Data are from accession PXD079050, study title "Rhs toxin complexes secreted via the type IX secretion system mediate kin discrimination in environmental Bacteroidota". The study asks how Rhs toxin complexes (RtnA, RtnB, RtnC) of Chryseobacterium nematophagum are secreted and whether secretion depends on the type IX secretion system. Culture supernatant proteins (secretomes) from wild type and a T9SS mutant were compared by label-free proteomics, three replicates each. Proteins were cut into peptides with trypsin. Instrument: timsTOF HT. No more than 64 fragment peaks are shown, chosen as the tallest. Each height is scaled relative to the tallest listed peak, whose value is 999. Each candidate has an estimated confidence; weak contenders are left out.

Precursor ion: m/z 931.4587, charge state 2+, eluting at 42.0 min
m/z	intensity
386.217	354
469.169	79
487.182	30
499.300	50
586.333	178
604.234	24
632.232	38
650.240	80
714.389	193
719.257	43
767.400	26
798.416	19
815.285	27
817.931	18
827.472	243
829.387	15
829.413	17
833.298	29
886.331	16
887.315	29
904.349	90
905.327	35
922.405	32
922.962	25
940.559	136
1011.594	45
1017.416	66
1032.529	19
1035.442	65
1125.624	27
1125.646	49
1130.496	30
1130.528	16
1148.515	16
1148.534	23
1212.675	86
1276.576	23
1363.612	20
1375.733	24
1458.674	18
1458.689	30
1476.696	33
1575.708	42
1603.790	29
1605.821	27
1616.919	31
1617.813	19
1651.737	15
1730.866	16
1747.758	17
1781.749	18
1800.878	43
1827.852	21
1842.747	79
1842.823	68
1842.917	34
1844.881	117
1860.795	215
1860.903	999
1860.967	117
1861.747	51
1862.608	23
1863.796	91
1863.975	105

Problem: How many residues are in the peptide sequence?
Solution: The peptide is 16 residues long.

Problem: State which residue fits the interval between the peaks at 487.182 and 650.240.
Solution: The observed gap, 163.058, agrees with the residue mass of tyrosine (Y), 163.063.

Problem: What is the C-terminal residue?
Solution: That is arginine (R).

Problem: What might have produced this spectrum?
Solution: EQNDYSNAILQSIPNR
Match confidence: confident, 99%
Alternatives: nothing close

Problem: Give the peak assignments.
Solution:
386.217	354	y3
469.169	79	b4-H2O
487.182	30	b4
499.300	50	y4
586.333	178	y5
604.234	24	?
632.232	38	b5-H2O
650.240	80	b5
714.389	193	y6
719.257	43	b6-H2O
767.400	26	?
798.416	19	?
815.285	27	?
817.931	18	?
827.472	243	y7
829.387	15	?
829.413	17	?
833.298	29	b7-H2O
886.331	16	?
887.315	29	?
904.349	90	b8-H2O
905.327	35	b8-NH3
922.405	32	?
922.962	25	?
940.559	136	y8
1011.594	45	y9
1017.416	66	b9-H2O
1032.529	19	?
1035.442	65	b9
1125.624	27	?
1125.646	49	y10
1130.496	30	b10-H2O
1130.528	16	?
1148.515	16	b10
1148.534	23	?
1212.675	86	y11
1276.576	23	b11
1363.612	20	b12
1375.733	24	y12
1458.674	18	?
1458.689	30	b13-H2O
1476.696	33	b13
1575.708	42	?
1603.790	29	?
1605.821	27	?
1616.919	31	?
1617.813	19	?
1651.737	15	?
1730.866	16	?
1747.758	17	?
1781.749	18	?
1800.878	43	?
1827.852	21	?
1842.747	79	?
1842.823	68	?
1842.917	34	?
1844.881	117	?
1860.795	215	?
1860.903	999	?
1860.967	117	?
1861.747	51	?
1862.608	23	?
1863.796	91	?
1863.975	105	?